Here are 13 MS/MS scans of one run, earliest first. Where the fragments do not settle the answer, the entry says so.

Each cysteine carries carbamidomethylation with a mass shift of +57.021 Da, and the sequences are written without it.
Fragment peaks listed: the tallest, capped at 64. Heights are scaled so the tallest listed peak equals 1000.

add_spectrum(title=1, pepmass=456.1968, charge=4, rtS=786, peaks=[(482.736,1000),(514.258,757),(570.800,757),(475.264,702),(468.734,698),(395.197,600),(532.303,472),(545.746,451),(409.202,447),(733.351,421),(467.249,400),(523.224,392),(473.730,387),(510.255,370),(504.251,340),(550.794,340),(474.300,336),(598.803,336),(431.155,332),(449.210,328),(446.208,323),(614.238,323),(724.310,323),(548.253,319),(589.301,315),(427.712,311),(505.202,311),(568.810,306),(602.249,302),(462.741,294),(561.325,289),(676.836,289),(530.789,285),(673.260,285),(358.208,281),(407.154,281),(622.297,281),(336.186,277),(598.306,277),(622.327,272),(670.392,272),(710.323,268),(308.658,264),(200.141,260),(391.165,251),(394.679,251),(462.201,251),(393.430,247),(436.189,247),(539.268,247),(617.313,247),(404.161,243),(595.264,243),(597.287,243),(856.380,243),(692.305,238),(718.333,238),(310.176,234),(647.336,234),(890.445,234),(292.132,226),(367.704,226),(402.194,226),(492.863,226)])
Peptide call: HELKGDHFMM(ox)NDGM(ox)K
Assignment confidence: tentative
Lower-ranked matches: HELKGDHFM(ox)M(ox)NDGMK (doubtful); HELKGDHFM(ox)MNDGM(ox)K (doubtful)
Localization is not certain.
Precursor neutral mass: 1820.758 Da
Ion assignments, taking the likeliest candidate: b8^2+ (482.736); b7^2+ (409.202); b8-18^2+ (473.730); b9^2+ (548.253)

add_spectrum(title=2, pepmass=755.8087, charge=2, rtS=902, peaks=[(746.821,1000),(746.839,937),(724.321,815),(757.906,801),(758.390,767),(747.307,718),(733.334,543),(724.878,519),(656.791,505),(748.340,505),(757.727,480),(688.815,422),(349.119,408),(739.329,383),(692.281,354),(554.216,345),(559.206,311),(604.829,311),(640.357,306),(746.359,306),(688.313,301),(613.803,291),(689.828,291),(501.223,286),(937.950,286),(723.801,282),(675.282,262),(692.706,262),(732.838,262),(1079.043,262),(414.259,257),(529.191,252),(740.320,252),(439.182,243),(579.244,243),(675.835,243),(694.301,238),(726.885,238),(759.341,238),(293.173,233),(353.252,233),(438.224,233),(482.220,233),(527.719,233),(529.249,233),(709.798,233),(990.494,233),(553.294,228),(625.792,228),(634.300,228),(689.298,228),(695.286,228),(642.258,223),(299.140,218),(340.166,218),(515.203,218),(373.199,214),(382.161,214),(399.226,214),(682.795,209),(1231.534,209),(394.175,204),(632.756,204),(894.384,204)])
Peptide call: M(ox)DKYSNMGEYKE
Assignment confidence: tentative
Lower-ranked matches: MDKYSNM(ox)GEYKE (doubtful)
Localization is not certain.
Precursor neutral mass: 1509.603 Da
Ion assignments, taking the likeliest candidate: parent-18^2+ (746.821); parent-17^2+ (747.307); y10-17 (1231.534)

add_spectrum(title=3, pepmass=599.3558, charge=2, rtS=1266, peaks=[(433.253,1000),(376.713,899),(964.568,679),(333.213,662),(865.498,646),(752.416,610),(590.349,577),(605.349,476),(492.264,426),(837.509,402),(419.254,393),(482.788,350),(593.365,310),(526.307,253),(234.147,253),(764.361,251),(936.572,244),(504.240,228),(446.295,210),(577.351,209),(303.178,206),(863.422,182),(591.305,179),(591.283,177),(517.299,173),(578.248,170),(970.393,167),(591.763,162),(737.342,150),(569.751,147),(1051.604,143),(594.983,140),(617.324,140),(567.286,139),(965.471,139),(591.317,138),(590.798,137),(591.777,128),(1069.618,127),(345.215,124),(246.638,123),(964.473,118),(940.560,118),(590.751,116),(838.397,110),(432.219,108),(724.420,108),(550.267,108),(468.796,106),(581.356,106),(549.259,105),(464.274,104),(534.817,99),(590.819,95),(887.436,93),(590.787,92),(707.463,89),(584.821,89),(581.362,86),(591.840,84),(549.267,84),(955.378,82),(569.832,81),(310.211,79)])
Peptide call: RTPHIFIVSK
Assignment confidence: confident
Lower-ranked matches: none
Formula: C56H92N16O13; Intensity explained: 63%; Precursor neutral mass: 1196.697 Da
Ion assignments: b7^2+ (433.253); b6^2+ (376.713); b8 (964.568); y3 (333.213); b7 (865.498); b6 (752.416); parent-18^2+ (590.349); b5 (605.349); b4 (492.264); a7 (837.509); b8^2+ (482.788); y5 (593.365); b9^2+ (526.307); y2 (234.147); a8 (936.572); y4 (446.295); a5 (577.351); b5^2+ (303.178); b9-18^2+ (517.299); b9 (1051.604); y6-17^2+ (345.215); y8 (940.560); a6 (724.420); a4 (464.274)

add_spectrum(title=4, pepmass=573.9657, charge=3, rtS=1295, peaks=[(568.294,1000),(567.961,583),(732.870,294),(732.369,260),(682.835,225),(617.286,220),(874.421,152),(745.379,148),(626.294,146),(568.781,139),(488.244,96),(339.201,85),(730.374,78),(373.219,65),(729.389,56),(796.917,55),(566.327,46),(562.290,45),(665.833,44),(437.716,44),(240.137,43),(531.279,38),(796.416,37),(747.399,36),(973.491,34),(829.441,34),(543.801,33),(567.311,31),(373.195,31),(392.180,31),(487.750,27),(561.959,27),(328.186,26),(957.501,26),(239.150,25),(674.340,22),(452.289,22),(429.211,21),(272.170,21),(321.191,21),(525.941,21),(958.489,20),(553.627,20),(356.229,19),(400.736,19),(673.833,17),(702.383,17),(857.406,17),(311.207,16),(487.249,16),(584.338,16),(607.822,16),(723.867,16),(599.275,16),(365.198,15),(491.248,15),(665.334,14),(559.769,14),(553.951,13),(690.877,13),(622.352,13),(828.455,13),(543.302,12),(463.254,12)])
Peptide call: QKVLDYIEKEDSPR
Assignment confidence: confident
Lower-ranked matches: none
Formula: C75H122N20O26; Intensity explained: 77%; Precursor neutral mass: 1718.875 Da
Ion assignments: parent-17^3+ (568.294); parent-18^3+ (567.961); y12^2+ M+1 (732.870); y12^2+ (732.369); y11^2+ (682.835); y10-18^2+ (617.286); y10^2+ (626.294); y9^2+ (568.781); b3-17 (339.201); b6-17 (730.374); b6-18 (729.389); y13^2+ M+1 (796.917); b5-18 (566.327); b2-17 (240.137); y13^3+ (531.279); y13^2+ (796.416); b6 (747.399); y8 (973.491); b5-17 (567.311); int. LDY (392.180); int. VLD (328.186); b2-18 (239.150); y11-18^2+ M+1 (674.340); b4-17 (452.289); y2 (272.170); b3 (356.229); y11-18^2+ (673.833); y8^2+ (487.249); b5 (584.338); b6-18^2+ (365.198); int. VLDY (491.248); y9-18^2+ (559.769)

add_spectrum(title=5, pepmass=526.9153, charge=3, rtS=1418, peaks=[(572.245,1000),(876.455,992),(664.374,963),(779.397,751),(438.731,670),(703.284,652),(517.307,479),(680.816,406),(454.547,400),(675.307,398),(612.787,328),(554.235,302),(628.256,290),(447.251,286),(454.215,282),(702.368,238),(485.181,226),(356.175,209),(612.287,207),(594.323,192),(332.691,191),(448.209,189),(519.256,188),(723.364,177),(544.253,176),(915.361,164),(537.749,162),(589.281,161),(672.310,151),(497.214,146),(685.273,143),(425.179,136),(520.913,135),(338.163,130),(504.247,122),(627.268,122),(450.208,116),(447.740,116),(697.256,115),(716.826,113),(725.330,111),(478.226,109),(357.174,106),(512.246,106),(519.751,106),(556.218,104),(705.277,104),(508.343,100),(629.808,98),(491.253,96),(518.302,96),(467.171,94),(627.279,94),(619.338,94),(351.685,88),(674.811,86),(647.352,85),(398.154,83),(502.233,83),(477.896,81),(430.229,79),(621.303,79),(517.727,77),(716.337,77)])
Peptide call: MVHEMIDEFGKDK
Assignment confidence: fairly confident
Lower-ranked matches: none
Formula: C68H107N17O22S2; Intensity explained: 10%; Precursor neutral mass: 1577.724 Da
Ion assignments: b5 (628.256); y4 (447.251); y5 (594.323); y6 (723.364); b4 (497.214); parent-18^3+ (520.913); y11^3+ (450.208); y11^2+ (674.811); y4-17 (430.229)

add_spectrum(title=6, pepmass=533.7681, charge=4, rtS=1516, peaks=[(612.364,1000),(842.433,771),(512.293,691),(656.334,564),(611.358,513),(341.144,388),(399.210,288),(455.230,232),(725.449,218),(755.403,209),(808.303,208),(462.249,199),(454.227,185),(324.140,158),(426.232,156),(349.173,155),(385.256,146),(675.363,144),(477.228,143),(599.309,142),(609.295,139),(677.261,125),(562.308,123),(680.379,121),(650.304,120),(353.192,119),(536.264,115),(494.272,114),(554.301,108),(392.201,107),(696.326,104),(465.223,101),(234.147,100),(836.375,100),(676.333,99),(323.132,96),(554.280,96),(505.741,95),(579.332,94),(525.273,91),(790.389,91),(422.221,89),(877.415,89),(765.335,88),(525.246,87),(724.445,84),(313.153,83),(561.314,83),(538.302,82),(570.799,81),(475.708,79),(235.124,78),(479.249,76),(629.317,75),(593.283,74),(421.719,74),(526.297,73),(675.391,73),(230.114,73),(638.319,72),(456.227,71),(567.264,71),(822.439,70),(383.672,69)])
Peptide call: INPHVMAGGNANISVGHIDSK selected as M+1
Assignment confidence: fairly confident
Lower-ranked matches: none
Formula: C90H147N29O29S; Intensity explained: 28%; Precursor neutral mass: 2131.043 Da (M+1 peak)
Ion assignments: y8 (842.433); y6 (656.334); y7 (755.403); b4 (462.249); y3 (349.173); y5 (599.309); int. PHVMA (536.264); int. PHVM (465.223); y2 (234.147); y14-17^2+ (676.333); y8^2+ M+1 (422.221); b5 (561.314); y11^2+ (570.799); int. PHVMAG (593.283); y8^2+ (421.719); y6-18 (638.319)
Apparently also in the isolation window: GGYDHFMLK, charge 2, m/z 534.25; its peaks: y4 (538.302); y5 (675.363); y6 (790.389); b7 (808.303)

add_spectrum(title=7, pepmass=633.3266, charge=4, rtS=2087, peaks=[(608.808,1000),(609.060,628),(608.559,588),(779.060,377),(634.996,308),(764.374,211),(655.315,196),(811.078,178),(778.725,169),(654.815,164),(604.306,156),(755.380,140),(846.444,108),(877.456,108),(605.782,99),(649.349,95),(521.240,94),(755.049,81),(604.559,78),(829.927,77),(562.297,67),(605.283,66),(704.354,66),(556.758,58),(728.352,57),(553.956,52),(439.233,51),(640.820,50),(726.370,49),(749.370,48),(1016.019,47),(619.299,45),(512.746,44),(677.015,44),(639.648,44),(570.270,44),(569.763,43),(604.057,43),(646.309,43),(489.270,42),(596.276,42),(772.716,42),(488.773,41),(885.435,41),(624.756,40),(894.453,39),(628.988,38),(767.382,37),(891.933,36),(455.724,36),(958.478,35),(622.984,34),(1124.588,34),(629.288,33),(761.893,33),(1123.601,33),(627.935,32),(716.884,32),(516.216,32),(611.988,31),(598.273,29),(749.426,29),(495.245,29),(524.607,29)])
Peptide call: VPASFLQEHNNAVFVLDKEASSK
Assignment confidence: confident
Lower-ranked matches: none
Formula: C113H176N30O36; Intensity explained: 67%; Precursor neutral mass: 2529.277 Da
Ion assignments: y22^4+ M+1 (608.808); y22^4+ M+2 (609.060); y22^4+ (608.559); y21^3+ M+1 (779.060); y7 (764.374); b12^2+ M+1 (655.315); y22^3+ (811.078); y21^3+ (778.725); b12^2+ (654.815); y20^3+ M+1 (755.380); y8 (877.456); y6 (649.349); y20^3+ (755.049); y15^2+ (829.927); y10^2+ (562.297); b13^2+ (704.354); y8^2+ (439.233); b11^2+ (619.299); y18^3+ (677.015); b12-17^2+ (646.309); y9^2+ (488.773); y16-18^2+ (885.435); y16^2+ (894.453); y17^2+ (958.478); y10 (1123.601)

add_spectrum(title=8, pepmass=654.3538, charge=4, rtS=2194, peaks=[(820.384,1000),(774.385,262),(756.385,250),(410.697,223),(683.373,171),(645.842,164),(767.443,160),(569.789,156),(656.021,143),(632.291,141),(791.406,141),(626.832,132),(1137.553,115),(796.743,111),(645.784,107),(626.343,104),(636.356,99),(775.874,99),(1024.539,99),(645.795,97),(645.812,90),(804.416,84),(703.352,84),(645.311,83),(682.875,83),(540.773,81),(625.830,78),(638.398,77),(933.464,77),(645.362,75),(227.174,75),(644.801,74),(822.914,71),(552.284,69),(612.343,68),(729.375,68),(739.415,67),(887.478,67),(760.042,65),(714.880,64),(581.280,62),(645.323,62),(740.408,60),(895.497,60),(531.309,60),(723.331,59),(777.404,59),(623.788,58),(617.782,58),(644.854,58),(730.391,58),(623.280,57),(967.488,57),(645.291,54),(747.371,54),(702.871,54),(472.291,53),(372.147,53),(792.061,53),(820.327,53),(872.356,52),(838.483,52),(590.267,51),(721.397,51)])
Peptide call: IILTRPAVEAGENLGFLPGDM(ox)KEK
Assignment confidence: fairly confident
Lower-ranked matches: none
Formula: C116H192N30O36S; Intensity explained: 37%; Precursor neutral mass: 2613.386 Da
Ion assignments: y7 (820.384); y7-64 (756.385); y7^2+ (410.697); y10 (1137.553); y22^3+ (796.743); y14^2+ (775.874); b13^2+ (682.875); y9^2+ (540.773); y11^2+ (625.830); y8 (933.464); b2 (227.174); b14^2+ (739.415); y6 (723.331); y13^2+ (747.371); int. AGEN (372.147)

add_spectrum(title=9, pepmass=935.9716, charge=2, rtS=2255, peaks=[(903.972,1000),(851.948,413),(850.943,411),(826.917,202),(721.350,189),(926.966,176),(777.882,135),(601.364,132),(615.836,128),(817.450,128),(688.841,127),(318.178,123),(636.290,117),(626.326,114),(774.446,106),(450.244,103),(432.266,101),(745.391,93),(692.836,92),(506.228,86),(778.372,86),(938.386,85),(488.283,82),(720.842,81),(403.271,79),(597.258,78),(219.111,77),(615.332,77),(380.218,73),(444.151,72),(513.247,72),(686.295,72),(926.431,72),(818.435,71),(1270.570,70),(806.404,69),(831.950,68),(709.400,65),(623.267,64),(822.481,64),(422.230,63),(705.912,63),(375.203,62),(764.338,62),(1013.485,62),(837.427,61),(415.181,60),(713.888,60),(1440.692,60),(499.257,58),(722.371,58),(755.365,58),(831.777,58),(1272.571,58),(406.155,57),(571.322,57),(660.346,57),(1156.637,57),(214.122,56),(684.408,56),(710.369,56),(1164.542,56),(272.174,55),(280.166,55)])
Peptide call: FAVLGLTDSLM(ox)QEM(ox)RK
Assignment confidence: fairly confident
Lower-ranked matches: none
Formula: C80H135N21O26S2; Intensity explained: 35%; Precursor neutral mass: 1869.929 Da
Ion assignments: parent-64^2+ (903.972); y14^2+ (826.917); parent-18^2+ (926.966); b6 (601.364); b8 (817.450); y12-64^2+ (688.841); b3 (318.178); y3 (450.244); b5 (488.283); y12^2+ (720.842); b2 (219.111); y10 (1270.570); y12 (1440.692); b7-18 (684.408)

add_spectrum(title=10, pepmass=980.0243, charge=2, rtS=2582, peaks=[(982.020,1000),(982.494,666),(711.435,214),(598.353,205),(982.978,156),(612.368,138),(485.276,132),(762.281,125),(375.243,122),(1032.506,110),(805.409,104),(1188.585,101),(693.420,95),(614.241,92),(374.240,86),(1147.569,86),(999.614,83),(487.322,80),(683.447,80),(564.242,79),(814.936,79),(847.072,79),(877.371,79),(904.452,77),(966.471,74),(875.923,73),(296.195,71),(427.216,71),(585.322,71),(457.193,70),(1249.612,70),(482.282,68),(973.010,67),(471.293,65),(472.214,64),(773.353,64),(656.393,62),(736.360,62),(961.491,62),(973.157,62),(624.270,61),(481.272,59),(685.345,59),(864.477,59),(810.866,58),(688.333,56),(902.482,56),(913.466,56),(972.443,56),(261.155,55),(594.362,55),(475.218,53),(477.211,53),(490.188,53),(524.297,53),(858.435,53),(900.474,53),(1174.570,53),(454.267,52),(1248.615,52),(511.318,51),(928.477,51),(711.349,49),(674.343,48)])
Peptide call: LISINAVTDADDLMIINK
Assignment confidence: fairly confident
Lower-ranked matches: none
Formula: C85H147N21O29S; Intensity explained: 19%; Precursor neutral mass: 1958.034 Da
Ion assignments: b7 (711.435); b6 (612.368); b7-18 (693.420); y3 (374.240); y10 (1147.569); y4 (487.322); a7 (683.447); b3-18 (296.195); y11 M+1 (1249.612); y8 (961.491); y2 (261.155); b6-18 (594.362); y16-17^2+ (858.435); y11 (1248.615); y12^2+ (674.343)

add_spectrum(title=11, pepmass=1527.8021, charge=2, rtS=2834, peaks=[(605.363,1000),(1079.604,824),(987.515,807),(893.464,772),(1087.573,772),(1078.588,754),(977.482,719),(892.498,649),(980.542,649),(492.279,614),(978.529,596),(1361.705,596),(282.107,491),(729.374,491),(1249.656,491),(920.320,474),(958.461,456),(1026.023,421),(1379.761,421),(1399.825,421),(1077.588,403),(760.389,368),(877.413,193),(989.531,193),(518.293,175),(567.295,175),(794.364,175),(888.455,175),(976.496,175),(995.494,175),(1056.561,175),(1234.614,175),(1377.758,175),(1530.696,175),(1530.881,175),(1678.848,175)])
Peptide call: IQLYQNQVYVTDNVEGIVPEFLTMLK
Assignment confidence: fairly confident
Lower-ranked matches: none
Formula: C140H220N32O42S; Intensity explained: 33%; Precursor neutral mass: 3053.590 Da
Ion assignments: y5 (605.363); b8 (987.515); y4 (492.279); y8 (978.529); b10 (1249.656); y18-17^2+ (1026.023); y9 (1077.588); b6 (760.389); b4 (518.293); b7 (888.455); b14 (1678.848)

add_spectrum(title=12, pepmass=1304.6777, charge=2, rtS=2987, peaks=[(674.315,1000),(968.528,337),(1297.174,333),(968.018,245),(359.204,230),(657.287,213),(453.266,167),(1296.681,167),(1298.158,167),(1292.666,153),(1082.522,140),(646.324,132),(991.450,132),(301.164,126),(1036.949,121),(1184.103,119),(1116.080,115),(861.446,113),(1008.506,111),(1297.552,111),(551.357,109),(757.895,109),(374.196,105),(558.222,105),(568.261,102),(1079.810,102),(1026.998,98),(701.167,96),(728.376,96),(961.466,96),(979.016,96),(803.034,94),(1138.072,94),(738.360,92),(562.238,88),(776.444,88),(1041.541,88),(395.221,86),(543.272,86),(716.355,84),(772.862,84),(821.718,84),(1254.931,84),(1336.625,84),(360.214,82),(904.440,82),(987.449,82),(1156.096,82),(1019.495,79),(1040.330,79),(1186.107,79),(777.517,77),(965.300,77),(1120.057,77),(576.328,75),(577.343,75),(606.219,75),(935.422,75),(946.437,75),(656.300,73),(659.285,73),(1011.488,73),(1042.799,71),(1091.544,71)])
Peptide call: QLMSDVPYGVLLSGGLDSSITSAVAK
Assignment confidence: tentative
Lower-ranked matches: none
Precursor neutral mass: 2607.341 Da
Ion assignments: b6 (674.315); y20^2+ M+1 (968.528); y20^2+ (968.018); b6-17 (657.287); y14 (1292.666); b9 (991.450); y24^2+ (1184.103); b5-17 (558.222); y8 (776.444); y6 (576.328); b6-18 (656.300)

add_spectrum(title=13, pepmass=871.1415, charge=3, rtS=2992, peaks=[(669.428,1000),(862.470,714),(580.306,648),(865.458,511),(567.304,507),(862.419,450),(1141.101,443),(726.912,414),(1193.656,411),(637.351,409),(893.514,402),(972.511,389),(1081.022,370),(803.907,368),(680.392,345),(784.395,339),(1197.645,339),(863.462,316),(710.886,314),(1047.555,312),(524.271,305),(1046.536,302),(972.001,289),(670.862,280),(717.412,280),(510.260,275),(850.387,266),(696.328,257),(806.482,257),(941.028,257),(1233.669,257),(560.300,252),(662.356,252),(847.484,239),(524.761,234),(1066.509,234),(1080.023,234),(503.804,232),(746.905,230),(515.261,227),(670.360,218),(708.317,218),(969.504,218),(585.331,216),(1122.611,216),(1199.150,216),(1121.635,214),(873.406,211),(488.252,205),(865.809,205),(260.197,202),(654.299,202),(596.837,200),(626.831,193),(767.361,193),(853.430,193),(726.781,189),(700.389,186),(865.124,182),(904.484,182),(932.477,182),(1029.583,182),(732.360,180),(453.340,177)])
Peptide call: FREIADSVGAILM(ox)ADISHPAGLIAK
Assignment confidence: fairly confident
Lower-ranked matches: none
Formula: C116H191N31O35S; Intensity explained: 36%; Precursor neutral mass: 2610.403 Da
Ion assignments: y7 (669.428); b11^2+ (580.306); parent-17^3+ (865.458); b22^2+ (1141.101); y9 (893.514); b18^2+ M+1 (972.511); b23^2+ (1197.645); b10 (1046.536); b18^2+ (972.001); y13^2+ M+1 (670.862); y8 (806.482); y17^2+ (847.484); y10^2+ (503.804); b10-17^2+ (515.261); y13^2+ (670.360); y11 (1121.635); b9^2+ (488.252); y12^2+ (596.837); parent-18^3+ (865.124); b6 (732.360)

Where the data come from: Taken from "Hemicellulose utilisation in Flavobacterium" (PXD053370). organism=Flavobacterium sp. F52. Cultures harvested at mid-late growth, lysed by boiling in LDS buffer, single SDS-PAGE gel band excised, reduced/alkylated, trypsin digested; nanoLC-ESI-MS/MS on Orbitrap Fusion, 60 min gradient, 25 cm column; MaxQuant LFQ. Sample conditions: material: whole cells; medium: minimal A medium with glucose. Proteolysis: trypsin. For these measurements the instrument was Orbitrap Fusion.